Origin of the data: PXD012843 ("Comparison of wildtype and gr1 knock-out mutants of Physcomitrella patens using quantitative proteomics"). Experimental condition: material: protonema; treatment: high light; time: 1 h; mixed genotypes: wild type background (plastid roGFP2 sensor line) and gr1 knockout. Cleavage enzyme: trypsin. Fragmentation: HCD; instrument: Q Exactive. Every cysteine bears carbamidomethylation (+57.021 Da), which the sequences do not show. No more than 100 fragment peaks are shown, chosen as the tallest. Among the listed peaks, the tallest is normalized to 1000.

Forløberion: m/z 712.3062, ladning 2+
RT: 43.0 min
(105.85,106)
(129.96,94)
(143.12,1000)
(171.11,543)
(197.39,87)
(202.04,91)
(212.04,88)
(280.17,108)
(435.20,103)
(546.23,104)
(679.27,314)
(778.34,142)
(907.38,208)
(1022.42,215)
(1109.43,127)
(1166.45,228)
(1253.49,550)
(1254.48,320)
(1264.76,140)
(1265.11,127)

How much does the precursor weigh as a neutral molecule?
From (m/z − 1.00728) × 2 we get 1422.598 Da.

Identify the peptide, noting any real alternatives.
1. AVSGSDEVDEQCK	99%

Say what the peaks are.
{"143.12": "a2", "171.11": "b2", "435.20": "y3", "546.23": "y4-18", "679.27": "y5", "778.34": "y6", "907.38": "y7", "1022.42": "y8", "1109.43": "y9", "1166.45": "y10", "1253.49": "y11"}

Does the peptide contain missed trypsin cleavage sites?
No, none.